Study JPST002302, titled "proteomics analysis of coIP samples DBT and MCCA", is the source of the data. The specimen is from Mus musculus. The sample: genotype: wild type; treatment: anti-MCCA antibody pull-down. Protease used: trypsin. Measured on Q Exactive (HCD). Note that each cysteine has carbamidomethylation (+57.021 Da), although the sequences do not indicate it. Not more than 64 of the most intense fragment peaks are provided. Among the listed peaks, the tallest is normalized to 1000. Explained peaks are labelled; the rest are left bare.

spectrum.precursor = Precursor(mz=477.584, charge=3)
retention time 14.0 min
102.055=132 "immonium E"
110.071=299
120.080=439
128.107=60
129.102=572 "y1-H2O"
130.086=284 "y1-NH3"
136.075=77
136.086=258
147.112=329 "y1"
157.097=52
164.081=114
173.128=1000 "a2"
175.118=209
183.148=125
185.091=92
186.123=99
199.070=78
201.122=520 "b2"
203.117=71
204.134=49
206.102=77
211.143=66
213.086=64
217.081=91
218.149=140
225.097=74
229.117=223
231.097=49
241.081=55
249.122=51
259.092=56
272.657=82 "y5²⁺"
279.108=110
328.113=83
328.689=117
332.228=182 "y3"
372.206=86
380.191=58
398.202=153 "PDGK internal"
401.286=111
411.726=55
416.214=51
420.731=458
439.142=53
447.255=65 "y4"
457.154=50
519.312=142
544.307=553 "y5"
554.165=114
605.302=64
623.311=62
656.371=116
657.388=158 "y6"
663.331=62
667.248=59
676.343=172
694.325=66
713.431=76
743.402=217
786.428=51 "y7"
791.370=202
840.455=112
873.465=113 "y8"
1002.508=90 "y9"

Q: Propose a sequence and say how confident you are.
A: SLVEESQ[Deamidated]LPDGKK
ID confidence: 0.98
Not ruled out: none